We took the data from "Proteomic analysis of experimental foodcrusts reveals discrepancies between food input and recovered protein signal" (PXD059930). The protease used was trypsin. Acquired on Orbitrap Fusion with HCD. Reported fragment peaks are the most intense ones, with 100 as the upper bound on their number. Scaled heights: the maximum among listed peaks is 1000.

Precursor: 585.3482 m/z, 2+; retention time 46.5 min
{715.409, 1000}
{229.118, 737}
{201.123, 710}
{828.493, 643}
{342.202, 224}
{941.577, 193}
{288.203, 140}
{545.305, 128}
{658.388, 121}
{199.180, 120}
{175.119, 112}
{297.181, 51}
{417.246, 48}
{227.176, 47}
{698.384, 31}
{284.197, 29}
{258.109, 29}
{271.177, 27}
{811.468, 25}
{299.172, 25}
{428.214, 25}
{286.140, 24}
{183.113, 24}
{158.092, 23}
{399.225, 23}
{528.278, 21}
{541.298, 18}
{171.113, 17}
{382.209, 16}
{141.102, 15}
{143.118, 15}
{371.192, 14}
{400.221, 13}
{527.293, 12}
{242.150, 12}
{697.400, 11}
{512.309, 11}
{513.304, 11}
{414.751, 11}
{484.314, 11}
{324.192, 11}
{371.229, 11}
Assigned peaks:
- y1, 175.119
- y2, 288.203
- y3, 417.246
- y4, 545.305
- y5, 658.388
- y6, 715.409
- y7, 828.493
- y7++, 414.751
- y8, 941.577
- b2, 229.118
- b3, 342.202
- b5, 512.309
- y1-NH3, 158.092
- y2-NH3, 271.177
- y3-NH3, 400.221
- y4-H2O, 527.293
- y4-NH3, 528.278
- y6-H2O, 697.400
- y6-NH3, 698.384
- y7-NH3, 811.468
- b3-H2O, 324.192
- a2, 201.123
- a5, 484.314
- internal LG-CO, 143.118
- internal LG, 171.113
- internal LL-CO, 199.180
- internal LL, 227.176
- internal LQ, 242.150
- internal QE, 258.109
- internal LLG, 284.197
- internal GLQ, 299.172
- internal LQE, 371.192
- internal GLQE, 428.214
Sequence: DLLLGLQELR [secure, 99%]
Calculated mass: 1168.6816 Da
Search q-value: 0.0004
Protein's organism: Beta vulgaris
Observed mass: 1168.682 Da
Order not shown by the fragments: D1-L2